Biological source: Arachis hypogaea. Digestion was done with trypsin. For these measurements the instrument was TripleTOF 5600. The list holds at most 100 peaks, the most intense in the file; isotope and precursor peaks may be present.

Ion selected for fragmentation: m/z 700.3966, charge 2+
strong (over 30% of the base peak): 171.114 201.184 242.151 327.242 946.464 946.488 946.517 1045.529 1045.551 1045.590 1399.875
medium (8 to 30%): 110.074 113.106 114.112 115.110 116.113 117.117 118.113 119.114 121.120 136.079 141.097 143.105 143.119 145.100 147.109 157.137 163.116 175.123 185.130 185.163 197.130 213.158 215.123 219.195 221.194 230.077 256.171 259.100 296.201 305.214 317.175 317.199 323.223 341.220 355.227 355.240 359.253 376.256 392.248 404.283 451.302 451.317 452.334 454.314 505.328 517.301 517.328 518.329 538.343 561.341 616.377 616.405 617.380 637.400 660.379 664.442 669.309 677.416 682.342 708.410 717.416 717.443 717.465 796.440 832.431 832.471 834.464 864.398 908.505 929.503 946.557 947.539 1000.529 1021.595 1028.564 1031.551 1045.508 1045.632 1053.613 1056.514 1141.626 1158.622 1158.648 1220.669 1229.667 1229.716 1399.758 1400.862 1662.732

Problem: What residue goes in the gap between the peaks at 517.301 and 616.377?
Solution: Taking the difference yields 99.076, in agreement with valine (V), residue mass 99.068.

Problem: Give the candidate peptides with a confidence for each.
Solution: VAALVNDTVGTLAR
Conf.: 99%

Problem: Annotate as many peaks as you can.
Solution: 517.30 = y5, 616.38 = y6, 717.42 = y7, 946.49 = y9, 1045.55 = y10, 1158.65 = y11, 1229.67 = y12, 171.11 = b2, 242.15 = b3, 355.24 = b4, 1141.63 = y11-NH3, 143.12 = a2, 113.11 = reporter ion, 114.11 = reporter ion, 115.11 = reporter ion, 116.11 = reporter ion, 117.12 = reporter ion, 118.11 = reporter ion, 119.11 = reporter ion, 121.12 = reporter ion